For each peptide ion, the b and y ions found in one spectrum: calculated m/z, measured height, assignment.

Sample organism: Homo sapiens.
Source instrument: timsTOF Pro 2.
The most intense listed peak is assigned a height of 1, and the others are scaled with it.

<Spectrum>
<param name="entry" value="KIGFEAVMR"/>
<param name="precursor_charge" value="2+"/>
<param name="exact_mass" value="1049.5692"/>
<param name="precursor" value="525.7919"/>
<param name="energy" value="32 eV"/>
<masses>299.208 405.228 476.265 575.319 605.308 646.356 752.376 809.397 922.482</masses>
<heights>0.12 0.16 0.33 0.14 0.17 0.13 0.19 1.00 0.48</heights>
<assignment>"b3" "y3" "y4" "b5" "y5" "b6" "y6" "y7" "y8"</assignment>
</Spectrum>

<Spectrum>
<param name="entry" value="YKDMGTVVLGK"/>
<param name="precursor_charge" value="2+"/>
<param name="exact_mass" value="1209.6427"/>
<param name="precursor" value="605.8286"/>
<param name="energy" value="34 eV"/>
<masses>204.134 292.166 317.218 407.193 416.287 515.355 538.233 595.254 616.403 673.424 696.302 795.371 804.465 894.439 919.492 1007.523 1047.587 1064.545</masses>
<heights>0.50 0.55 0.40 0.35 0.43 0.39 1.00 0.37 0.33 0.54 0.33 0.16 0.52 0.49 0.59 0.34 0.22 0.30</heights>
<assignment>"y2" "b2" "y3" "b3" "y4" "y5" "b4" "b5" "y6" "y7" "b6" "b7" "y8" "b8" "y9" "b9" "y10" "b10"</assignment>
</Spectrum>

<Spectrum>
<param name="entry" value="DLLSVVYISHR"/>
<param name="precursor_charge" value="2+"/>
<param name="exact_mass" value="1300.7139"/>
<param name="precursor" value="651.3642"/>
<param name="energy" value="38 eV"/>
<masses>399.210 512.294 675.357 774.426 873.494 960.526 1073.610</masses>
<heights>0.78 0.58 0.62 0.46 0.26 1.00 0.44</heights>
<assignment>"y3" "y4" "y5" "y6" "y7" "y8" "y9"</assignment>
</Spectrum>

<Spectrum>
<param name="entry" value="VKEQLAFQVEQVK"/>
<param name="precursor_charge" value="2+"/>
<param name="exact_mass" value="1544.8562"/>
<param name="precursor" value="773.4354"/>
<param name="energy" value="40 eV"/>
<masses>503.282 730.409 816.461 944.520 948.515 1043.588 1061.599 1189.658</masses>
<heights>0.81 0.93 0.10 0.45 0.80 1.00 0.76 0.41</heights>
<assignment>"y4" "y6" "b7" "b8" "y8" "b9" "y9" "y10"</assignment>
</Spectrum>

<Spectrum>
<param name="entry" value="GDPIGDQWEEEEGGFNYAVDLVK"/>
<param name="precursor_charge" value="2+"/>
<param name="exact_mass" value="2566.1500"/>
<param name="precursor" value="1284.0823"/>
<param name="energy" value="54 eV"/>
<masses>383.193 440.214 474.292 555.241 683.299 869.379 1182.615 1256.507 1311.658</masses>
<heights>0.37 0.77 0.66 0.39 0.57 1.00 0.35 0.46 0.37</heights>
<assignment>"b4" "b5" "y4" "b6" "b7" "b8" "y11" "b11" "y12"</assignment>
</Spectrum>

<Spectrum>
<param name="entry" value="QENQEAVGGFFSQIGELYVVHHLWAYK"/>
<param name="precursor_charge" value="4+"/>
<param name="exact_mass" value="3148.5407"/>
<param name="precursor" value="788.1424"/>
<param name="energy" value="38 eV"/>
<masses>258.108 310.176 372.151 381.213 500.210 527.285 567.293 576.819 629.253 658.351 680.377 700.290 714.893 779.414 799.358 807.925 817.436 856.380 864.467 913.401 928.496 954.494 972.012 1045.547 1053.563 1060.469 1119.081 1147.591 1152.631 1176.102 1207.538 1315.695</masses>
<heights>0.05 0.13 0.22 0.22 0.21 0.04 0.31 0.21 0.07 0.16 0.13 1.00 0.10 0.24 0.34 0.33 0.16 0.13 0.41 0.50 0.20 0.11 0.19 0.12 0.16 0.29 0.04 0.13 0.02 0.37 0.02 0.09</heights>
<assignment>"b2" "y2" "b3" "y3" "b4" "y8^2+" "y4" "y9^2+" "b5" "y10^2+" "y5" "b6" "y11^2+" "y12^2+" "b7" "y13^2+" "y6" "b8" "y14^2+" "b9" "y15^2+" "y7" "y16^2+" "y17^2+" "y8" "b10" "y18^2+" "y19^2+" "y9" "y20^2+" "b11" "y10"</assignment>
</Spectrum>

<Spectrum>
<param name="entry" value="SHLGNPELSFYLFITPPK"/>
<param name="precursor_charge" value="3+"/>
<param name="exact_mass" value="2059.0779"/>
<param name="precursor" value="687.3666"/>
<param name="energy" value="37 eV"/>
<masses>244.166 338.182 341.218 424.717 509.247 606.299 623.299 702.419 735.342 753.375 815.503 848.426 935.458 978.566 1082.526 1212.666</masses>
<heights>0.58 0.45 0.69 0.69 1.00 0.30 0.75 0.36 0.77 0.92 0.69 0.50 0.30 0.59 0.19 0.37</heights>
<assignment>"y2" "b3" "y3" "b8^2+" "b5" "b6" "b11^2+" "y6" "b7" "b13^2+" "y7" "b8" "b9" "y8" "b10" "y10"</assignment>
</Spectrum>

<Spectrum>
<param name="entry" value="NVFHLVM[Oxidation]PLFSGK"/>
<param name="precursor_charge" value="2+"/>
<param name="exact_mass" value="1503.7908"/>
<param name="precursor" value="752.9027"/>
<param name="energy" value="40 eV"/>
<masses>214.119 361.187 438.235 551.319 611.330 710.398 954.487 1067.571 1144.618 1291.687 1358.693</masses>
<heights>0.22 0.38 1.00 0.33 0.28 0.33 0.90 0.30 0.22 0.20 0.63</heights>
<assignment>"b2" "b3" "y4" "y5" "b5" "b6" "b8" "b9" "y10" "y11" "b12"</assignment>
</Spectrum>